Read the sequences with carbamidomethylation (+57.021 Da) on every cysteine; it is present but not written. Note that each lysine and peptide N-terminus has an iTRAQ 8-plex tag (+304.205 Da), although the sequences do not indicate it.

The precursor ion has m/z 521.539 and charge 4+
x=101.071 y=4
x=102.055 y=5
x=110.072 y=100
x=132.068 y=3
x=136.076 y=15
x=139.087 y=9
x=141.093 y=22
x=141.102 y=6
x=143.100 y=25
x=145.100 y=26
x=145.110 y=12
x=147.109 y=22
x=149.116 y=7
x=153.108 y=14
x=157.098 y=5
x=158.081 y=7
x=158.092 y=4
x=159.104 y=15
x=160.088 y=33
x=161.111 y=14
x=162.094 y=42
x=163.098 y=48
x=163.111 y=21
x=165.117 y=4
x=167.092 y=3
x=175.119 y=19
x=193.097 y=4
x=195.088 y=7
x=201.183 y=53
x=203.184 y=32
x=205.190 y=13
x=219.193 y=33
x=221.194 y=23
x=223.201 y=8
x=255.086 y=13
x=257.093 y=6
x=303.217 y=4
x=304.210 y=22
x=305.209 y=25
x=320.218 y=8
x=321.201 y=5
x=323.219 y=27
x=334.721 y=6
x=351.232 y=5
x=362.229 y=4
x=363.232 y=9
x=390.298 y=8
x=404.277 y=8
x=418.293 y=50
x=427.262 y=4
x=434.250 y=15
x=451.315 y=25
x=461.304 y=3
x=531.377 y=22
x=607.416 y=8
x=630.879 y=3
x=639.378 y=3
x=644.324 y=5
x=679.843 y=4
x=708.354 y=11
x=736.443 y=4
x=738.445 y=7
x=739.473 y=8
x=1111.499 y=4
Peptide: IIHGAGYSEEDKR (firm)
Calculated mass: 2082.1319 Da; Matched intensity: 32%; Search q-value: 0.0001; Taxon: Homo sapiens
Explained peaks: 102.06 [immonium E]; 110.07 [immonium H]; 136.08 [immonium Y]; 158.09 [y1-NH3]; 175.12 [y1]; 304.21 [y2^2+]; 305.21 [tag ion]; 334.72 [b3^2+]; 363.23 [b4^2+]; 390.30 [a1]; 418.29 [b1]; 427.26 [b6^2+]; 531.38 [b2]; 607.42 [y2]; 644.32 [y8^2+]; 679.84 [y9^2+]; 708.35 [y10^2+]

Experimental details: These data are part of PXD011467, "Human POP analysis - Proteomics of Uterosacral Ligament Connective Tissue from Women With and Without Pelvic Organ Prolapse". The sample was sourced from Homo sapiens. Proteins were proteolysed with trypsin. What were the spectra measured on? Q Exactive.